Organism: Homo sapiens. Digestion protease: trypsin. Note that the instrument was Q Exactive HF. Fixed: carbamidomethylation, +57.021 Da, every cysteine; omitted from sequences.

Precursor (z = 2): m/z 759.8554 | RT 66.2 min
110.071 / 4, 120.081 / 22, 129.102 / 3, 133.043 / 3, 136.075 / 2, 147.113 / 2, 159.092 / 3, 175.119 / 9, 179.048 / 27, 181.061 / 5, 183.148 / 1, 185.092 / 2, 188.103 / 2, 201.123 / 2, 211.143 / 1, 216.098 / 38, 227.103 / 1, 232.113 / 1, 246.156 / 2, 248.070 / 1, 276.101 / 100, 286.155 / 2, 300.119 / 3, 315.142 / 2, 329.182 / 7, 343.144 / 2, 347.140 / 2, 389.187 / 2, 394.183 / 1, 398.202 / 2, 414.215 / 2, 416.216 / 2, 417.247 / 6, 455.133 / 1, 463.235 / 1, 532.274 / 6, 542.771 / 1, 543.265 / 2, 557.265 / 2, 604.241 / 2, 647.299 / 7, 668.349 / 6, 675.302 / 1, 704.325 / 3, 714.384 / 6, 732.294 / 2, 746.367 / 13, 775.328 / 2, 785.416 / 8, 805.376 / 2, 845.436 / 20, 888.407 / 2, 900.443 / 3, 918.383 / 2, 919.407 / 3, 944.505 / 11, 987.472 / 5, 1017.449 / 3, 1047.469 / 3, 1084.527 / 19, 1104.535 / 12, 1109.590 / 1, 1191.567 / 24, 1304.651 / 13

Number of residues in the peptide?
Residue count: 13.

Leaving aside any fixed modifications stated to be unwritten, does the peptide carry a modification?
No reportable modification.

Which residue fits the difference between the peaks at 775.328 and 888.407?
The separation is 113.079, consistent with leucine or isoleucine (L/I) at residue mass 113.084.

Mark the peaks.
y1 +C	179.048
y2 +P	276.101
y3 +I	389.187
b2 +VW	286.155
b3 +Q	414.215
b7	775.328
b8 +L	888.407
b9 +E	1017.449
imm. C(cam)	133.043
imm. W	159.092

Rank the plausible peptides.
1) VWQCGGSLEIIPC: 0.99